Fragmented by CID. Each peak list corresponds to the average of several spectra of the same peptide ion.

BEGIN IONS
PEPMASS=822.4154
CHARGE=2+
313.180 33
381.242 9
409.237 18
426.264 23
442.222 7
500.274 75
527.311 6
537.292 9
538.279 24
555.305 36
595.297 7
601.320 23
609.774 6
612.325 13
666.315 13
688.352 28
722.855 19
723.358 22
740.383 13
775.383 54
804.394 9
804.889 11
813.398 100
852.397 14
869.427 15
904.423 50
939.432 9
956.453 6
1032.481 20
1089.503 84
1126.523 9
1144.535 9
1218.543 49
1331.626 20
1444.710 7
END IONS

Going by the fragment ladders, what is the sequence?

A precursor at m/z 822.4154 with charge 2+ means a neutral mass of 1642.816 Da.

y ladder as read from the C-terminus, with water plus a proton (19.018) as the base:
y(n) 500.274: +481.256 = a gap (residues unknown)
y(n) 601.320: +101.046 = T
y(n) 688.352: +87.032 = S
y(n) 775.383: +87.031 = S
y(n) 904.423: +129.040 = E
y(n) 1032.481: +128.058 = Q
y(n) 1089.503: +57.022 = G
y(n) 1218.543: +129.040 = E
y(n) 1331.626: +113.083 = L/I
y(n) 1444.710: +113.084 = L/I
What remains between the final y ion and the whole peptide (MH+)? 199.11 = a gap consistent with A + K, or A + Q

b ladder, read from the N-terminal end, beginning with a proton (1.007):
b(n) 313.180: +312.173 = a gap (residues unknown)
b(n) 426.264: +113.084 = L/I
b(n) 555.305: +129.041 = E
b(n) 612.325: +57.020 = G
b(n) 740.383: +128.058 = Q
b(n) 869.427: +129.044 = E
b(n) 956.453: +87.026 = S
b(n) 1144.535: +188.082 = a gap consistent with S + T
Subtracting water and the last b ion from MH+: 481.28 = a gap (residues unknown)

Partial sequence: {199.11}LLEGQESST{481.256}. I and L are not distinguished.

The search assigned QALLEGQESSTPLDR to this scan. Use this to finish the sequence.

199.11: QA, 199.096 by calculation
481.256: PLDR, 481.265 by calculation
Peptide mass: 1642.816 Da (calculated).

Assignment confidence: 0.99
Peak annotations: 813.398 -> prec-H2O^2+, 1089.503 -> y10, 500.274 -> y4, 775.383 -> y7, 904.423 -> y8, 1218.543 -> y11, 555.305 -> b5, 313.180 -> b3, 688.352 -> y6, 538.279 -> b5-NH3, 601.320 -> y5, 426.264 -> b4, 723.358 -> b7-NH3, 1331.626 -> y12, 1032.481 -> y9, 722.855 -> y13^2+, 409.237 -> b4-NH3, 869.427 -> b8, 852.397 -> b8-NH3, 612.325 -> b6, 740.383 -> b7, 666.315 -> y12^2+, 939.432 -> b9-NH3, 1126.523 -> b11-H2O, 537.292 -> b5-H2O, 1144.535 -> b11, 595.297 -> b6-NH3, 1444.710 -> y13, 956.453 -> b9, 527.311 -> a5, 609.774 -> y11^2+